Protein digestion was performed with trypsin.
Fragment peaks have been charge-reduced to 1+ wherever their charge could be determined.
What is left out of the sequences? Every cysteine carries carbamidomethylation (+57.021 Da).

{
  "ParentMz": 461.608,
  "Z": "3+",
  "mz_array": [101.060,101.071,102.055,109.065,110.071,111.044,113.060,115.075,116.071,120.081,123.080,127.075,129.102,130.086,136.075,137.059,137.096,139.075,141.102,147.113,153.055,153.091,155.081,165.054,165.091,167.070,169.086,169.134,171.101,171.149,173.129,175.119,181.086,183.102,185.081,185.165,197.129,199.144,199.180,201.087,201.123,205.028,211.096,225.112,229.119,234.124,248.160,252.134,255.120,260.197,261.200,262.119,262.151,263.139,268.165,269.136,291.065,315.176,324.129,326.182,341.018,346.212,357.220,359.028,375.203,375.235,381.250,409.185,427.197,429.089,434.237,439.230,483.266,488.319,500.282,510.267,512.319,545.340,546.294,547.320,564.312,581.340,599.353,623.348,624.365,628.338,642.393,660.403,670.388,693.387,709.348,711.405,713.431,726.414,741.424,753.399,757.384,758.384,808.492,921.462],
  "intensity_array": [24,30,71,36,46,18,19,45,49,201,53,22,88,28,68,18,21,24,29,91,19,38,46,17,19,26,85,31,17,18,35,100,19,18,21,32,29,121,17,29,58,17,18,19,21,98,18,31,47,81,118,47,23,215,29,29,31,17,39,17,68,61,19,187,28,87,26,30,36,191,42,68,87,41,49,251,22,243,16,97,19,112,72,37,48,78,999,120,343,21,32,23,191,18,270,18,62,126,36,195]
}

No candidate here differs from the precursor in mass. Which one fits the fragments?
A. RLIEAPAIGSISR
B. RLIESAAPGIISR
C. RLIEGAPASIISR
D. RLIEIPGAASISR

The answer is RLIESAAPGIISR, option B. A count of matched b and y ions gives 4 for A, 12 for B, 5 for C and 4 for D.

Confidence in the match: secure
Labelled peaks: immonium E 102.06, y1 175.12, y2 262.15, internal PGI 268.17, y7++ 357.22, y3 375.24, internal PGII 381.25, y4 488.32, b4 512.32, y5 545.34, b5-H2O 581.34, b5 599.35, y6 642.39, b6 670.39, y7 713.43, b7 741.42